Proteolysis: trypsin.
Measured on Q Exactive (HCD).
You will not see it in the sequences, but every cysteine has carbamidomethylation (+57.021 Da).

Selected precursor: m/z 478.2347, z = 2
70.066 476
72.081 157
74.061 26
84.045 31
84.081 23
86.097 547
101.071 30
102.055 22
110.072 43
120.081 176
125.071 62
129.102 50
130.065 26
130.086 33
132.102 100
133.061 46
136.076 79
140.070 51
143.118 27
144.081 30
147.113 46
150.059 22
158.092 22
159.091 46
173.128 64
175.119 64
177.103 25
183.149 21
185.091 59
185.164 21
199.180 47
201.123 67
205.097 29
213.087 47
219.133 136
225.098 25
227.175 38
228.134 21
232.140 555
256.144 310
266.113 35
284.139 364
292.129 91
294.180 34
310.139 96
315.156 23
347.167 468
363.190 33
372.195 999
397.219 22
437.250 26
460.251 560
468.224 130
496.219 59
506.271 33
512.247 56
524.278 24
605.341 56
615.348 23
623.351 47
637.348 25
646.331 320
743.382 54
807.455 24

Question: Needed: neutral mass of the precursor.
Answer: From (m/z − 1.00728) × 2 we get 954.455 Da.

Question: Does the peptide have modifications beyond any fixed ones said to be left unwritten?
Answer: Yes: cyclisation to pyroglutamate on the N-terminus.

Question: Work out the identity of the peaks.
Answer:
* 175.119 = y1
* 232.140 = y2
* 347.167 = y3
* 460.251 = y4
* 646.331 = y5
* 743.382 = y6
* 372.195 = y6++
* 213.087 = b2
* 310.139 = b3
* 496.219 = b4
* 158.092 = y1-NH3
* 315.156 = y5-NH3++
* 363.190 = y6-H2O++
* 292.129 = b3-H2O
* 84.045 = a1
* 185.091 = a2
* 468.224 = a4
* 256.144 = internal PW-CO
* 284.139 = internal PW
* 512.247 = internal PWLD
* 70.066 = immonium P
* 74.061 = immonium T
* 86.097 = immonium L/I
* 101.071 = immonium Q
* 159.091 = immonium W

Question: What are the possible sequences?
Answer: [-17.0265]-QTPWLDGR
Probability: 99%

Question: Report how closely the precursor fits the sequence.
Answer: Calculation gives m/z 478.2352, hence an error of -1.1 ppm.

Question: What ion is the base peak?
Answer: m/z 372.195 is assigned as y6++, that is, the last 6 residues (PWLDGR), charge 2+.

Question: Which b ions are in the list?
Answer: b2, b3 and b4.

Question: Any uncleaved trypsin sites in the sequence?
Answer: No missed cleavages.